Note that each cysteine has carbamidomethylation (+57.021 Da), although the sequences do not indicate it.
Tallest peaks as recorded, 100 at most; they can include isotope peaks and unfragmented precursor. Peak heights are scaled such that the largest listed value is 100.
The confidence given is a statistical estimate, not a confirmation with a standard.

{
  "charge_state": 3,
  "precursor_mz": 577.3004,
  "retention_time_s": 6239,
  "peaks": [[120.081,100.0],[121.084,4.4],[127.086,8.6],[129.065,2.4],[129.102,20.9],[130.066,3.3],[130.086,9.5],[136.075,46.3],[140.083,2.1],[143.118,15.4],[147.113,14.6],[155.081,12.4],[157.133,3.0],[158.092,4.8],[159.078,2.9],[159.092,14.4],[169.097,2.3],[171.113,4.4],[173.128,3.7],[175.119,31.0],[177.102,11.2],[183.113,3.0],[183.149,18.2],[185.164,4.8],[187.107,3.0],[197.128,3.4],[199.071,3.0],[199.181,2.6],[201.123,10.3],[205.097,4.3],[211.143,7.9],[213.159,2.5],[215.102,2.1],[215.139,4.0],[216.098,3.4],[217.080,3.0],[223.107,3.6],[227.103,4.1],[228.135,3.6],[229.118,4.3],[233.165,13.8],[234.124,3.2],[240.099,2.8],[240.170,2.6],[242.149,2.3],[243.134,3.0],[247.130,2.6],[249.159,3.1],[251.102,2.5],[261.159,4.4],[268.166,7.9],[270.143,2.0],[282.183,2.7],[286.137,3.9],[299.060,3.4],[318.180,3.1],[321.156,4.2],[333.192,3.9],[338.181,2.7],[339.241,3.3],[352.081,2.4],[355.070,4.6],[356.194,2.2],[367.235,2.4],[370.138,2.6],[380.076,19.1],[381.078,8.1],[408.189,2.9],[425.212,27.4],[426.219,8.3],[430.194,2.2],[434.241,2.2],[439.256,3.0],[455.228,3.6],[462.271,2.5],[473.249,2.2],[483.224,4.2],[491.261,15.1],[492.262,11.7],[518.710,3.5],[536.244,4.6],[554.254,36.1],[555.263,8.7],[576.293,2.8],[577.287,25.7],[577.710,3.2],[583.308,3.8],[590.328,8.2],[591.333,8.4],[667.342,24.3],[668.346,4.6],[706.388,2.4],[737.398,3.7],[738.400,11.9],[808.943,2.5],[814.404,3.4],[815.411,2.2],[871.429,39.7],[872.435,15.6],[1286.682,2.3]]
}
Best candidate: GPIVESYIGFIESYR (99%)
Mods: none
Calculated mass: 1728.8723 Da
Mass error: +4.1 ppm
Explained intensity: 64%
Bond coverage: 11 of 14
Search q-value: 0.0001
Protein's organism: Homo sapiens
Residues whose order the peaks leave open: G1-P2, E5-S6, Y7-I8
Labelled peaks: F immonium = 120.081; Y immonium = 136.075; y7 = 871.429; y4 = 554.254; y1 = 175.119; y3 = 425.212; y5 = 667.342; internal PI-CO = 183.149; y7 13C = 872.435; internal IG-CO = 143.118; internal FI-CO = 233.165; b2 = 155.081; internal GF-CO = 177.102; internal VE-CO = 201.123; a2 = 127.086; y3 13C = 426.219; internal PI = 211.143; b3 = 268.166; y1-NH3 = 158.092; internal IV-CO = 185.164; y5 13C = 668.346; y4-H2O = 536.244; F immonium 13C = 121.084; internal FI = 261.159; internal IG = 171.113; internal VE = 229.118; internal GF = 205.097; y2-NH3 = 321.156; internal IE-CO = 215.139; b6 = 583.308; internal SY-CO = 223.107; y6 = 814.404; a4 = 339.241; internal IGF = 318.180; internal ES-H2O = 199.071; internal IE = 243.134; internal ES = 217.080; internal PIVE = 439.256; y3-NH3 = 408.189; y2 = 338.181; a3 = 240.170; internal SY = 251.102; internal IV = 213.159; b4 = 367.235; y6 13C = 815.411

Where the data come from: The sample derives from Homo sapiens. Experimental condition: strain: RT-112; material: cultured cells; genotype: empty vector control; health: urothelial carcinoma; medium: DMEM GlutaMAX with 10% fetal calf serum. Proteolysis: trypsin. Fragmentation: HCD; instrument: Q Exactive.